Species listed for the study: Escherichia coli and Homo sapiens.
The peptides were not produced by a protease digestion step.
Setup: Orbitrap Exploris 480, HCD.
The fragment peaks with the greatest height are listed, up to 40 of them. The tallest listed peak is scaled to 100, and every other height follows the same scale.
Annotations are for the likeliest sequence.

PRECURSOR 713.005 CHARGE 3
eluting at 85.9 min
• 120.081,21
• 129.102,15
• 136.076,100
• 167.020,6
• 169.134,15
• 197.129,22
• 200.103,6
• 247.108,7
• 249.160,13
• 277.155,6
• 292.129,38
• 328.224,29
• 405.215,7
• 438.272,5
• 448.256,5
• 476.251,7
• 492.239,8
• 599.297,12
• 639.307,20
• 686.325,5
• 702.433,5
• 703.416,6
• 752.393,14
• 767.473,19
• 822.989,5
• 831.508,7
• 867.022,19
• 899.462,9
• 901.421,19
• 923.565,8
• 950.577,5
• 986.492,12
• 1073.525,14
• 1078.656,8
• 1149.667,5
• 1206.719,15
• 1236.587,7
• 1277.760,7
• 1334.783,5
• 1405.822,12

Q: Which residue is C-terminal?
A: M, methionine.

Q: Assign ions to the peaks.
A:
| m/z | ion |
|---|---|
| 492.239 | y(3) +WRM |
| 639.307 | y(4) +F |
| 752.393 | y(5) +L |
| 899.462 | y(6) +F |
| 986.492 | y(7) +S |
| 1073.525 | y(8) +S |
| 1236.587 | y(9) +Y |
| 599.297 | b(5) |
| 686.325 | b(6) +S |
| 901.421 | b(8) +SQ |
| 169.134 | internal-PV-CO |
| 197.129 | internal-PV |
| 120.081 | immonium F |
| 136.076 | immonium Y |

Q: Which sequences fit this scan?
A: MRDPVSSQYSSFLFWRM [secure]
Likely co-fragmented peptide: GAYLAQPLLREVLEKQPVL (3+), giving b(3) 292.129, y(3) 328.224, b(4) 405.215, b(5) 476.251